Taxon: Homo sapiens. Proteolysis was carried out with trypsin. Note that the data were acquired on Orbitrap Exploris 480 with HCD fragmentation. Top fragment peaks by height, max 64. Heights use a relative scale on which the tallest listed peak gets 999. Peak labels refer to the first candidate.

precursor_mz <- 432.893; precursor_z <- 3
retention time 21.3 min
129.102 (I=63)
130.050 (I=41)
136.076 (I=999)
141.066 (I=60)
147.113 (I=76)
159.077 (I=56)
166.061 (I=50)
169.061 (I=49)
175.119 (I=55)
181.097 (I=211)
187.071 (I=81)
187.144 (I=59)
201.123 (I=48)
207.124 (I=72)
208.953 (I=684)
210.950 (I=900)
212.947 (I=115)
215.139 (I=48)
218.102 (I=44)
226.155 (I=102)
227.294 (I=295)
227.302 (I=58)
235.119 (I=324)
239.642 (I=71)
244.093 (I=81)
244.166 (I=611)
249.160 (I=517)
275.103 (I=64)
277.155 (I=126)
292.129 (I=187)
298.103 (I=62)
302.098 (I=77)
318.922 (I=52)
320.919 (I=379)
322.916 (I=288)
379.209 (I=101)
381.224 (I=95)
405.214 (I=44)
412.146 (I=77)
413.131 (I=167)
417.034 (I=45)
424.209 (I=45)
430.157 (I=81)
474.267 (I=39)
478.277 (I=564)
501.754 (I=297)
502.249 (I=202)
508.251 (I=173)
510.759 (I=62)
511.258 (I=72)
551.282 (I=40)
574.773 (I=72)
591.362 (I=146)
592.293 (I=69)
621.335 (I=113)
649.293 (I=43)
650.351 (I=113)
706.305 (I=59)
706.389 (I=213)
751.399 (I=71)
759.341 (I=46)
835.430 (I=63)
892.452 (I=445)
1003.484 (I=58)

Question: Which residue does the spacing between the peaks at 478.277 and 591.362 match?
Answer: Subtraction gives 113.085, which matches the residue mass of leucine or isoleucine (L/I) (113.084).

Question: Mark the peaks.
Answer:
mz,ion
129.102,y(1)-H2O
136.076,imm. Y
147.113,y(1)
159.077,internal GE-CO
169.061,internal GE-H2O
187.071,internal GE
207.124,internal PH-CO
226.155,y(2)-H2O
235.119,internal PH
239.642,y(4)++
244.166,y(2)
249.160,a(2)
277.155,b(2)
292.129,internal YQ
302.098,internal GED
381.224,y(3)
405.214,b(3)
430.157,internal QGED
478.277,y(4)
501.754,y(9)-H2O++
502.249,y(9)-NH3++
510.759,y(9)++
511.258,y(9)++ iso1
591.362,y(5)
592.293,y(10)++
706.305,b(6)
706.389,y(6)
835.430,y(7)
892.452,y(8)
1003.484,y(9)-NH3

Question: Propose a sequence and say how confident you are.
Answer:
- IYQGEDLPHPK [99%]